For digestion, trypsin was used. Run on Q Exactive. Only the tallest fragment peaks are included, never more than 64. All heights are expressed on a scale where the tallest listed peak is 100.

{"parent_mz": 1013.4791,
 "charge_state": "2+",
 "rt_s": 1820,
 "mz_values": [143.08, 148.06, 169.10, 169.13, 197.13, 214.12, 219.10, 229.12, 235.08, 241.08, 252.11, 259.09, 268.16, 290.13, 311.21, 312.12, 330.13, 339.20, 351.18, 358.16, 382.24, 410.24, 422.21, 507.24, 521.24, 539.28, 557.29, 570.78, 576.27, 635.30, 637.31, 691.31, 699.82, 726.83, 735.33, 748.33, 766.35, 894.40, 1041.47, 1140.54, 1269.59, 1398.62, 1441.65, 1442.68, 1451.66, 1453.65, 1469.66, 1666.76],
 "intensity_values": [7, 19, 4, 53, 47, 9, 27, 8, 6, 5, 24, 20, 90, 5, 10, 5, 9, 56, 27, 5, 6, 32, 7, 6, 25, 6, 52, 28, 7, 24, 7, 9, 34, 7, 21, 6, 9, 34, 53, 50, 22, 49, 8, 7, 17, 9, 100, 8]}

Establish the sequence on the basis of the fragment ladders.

The neutral mass is 2024.944 Da for the 2+ precursor at m/z 1013.4791.

y series read C-terminus first; origin at water plus a proton (19.018):
y1 148.06: +129.04 = E
y2 219.10: +71.04 = A
y3 290.13: +71.03 = A
y(n) 557.29: +267.16 = an unresolved gap
MH+ exceeds the last y ion by 1468.66, corresponding to an unresolved gap

b ions in order from the N-terminus, measured from a proton (1.007):
b2 252.11: +251.10 = possibly H + N
b3 351.18: +99.07 = V
b4 422.21: +71.03 = A
b(n) 637.31: +215.10 = possibly N + T, or Q + S
b(n) 766.35: +129.04 = E
b(n) 894.40: +128.05 = Q
b(n) 1041.47: +147.07 = F
b(n) 1140.54: +99.07 = V
b(n) 1269.59: +129.05 = E
b(n) 1398.62: +129.03 = E
b(n) 1469.66: +71.04 = A

The steps fix [gap 251.10]VA[gap 215.10]EQFVEEA[gap 267.16]AAE, where a mass stands for residues that they leave open.

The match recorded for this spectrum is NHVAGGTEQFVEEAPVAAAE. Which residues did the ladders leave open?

NH weighs 251.102, for the gap of 251.10.
GGT weighs 215.091, for the gap of 215.10.
PVA weighs 267.158, for the gap of 267.16.
Whole peptide: calculated 2024.944 Da, measured 2024.944.

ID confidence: 0.99
Annotation: b14 = 1469.66; APV internal = 268.16; APVA internal = 339.20; b10 = 1041.47; PV-CO internal = 169.13; y6 = 557.29; b11 = 1140.54; b13 = 1398.62; PV internal = 197.13; b9 = 894.40; b13++ = 699.82; PVAAA internal = 410.24; b11++ = 570.78; b3 = 351.18; y2 = 219.10; b10++ = 521.24; b2 = 252.11; b12++ = 635.30; b12 = 1269.59; b14++ = 735.33; EE internal = 259.09; y1 = 148.06; b14-H2O = 1451.66; b8 = 766.35; EEA internal = 330.13; AAA internal = 214.12; VE internal = 229.12; b7 = 637.31; b14-NH3++ = 726.83; AA internal = 143.08; b4 = 422.21; b8-H2O = 748.33; b2-NH3 = 235.08; y6-H2O = 539.28; VEE internal = 358.16; EE-H2O internal = 241.08; EEA-H2O internal = 312.12; y3 = 290.13; AP internal = 169.10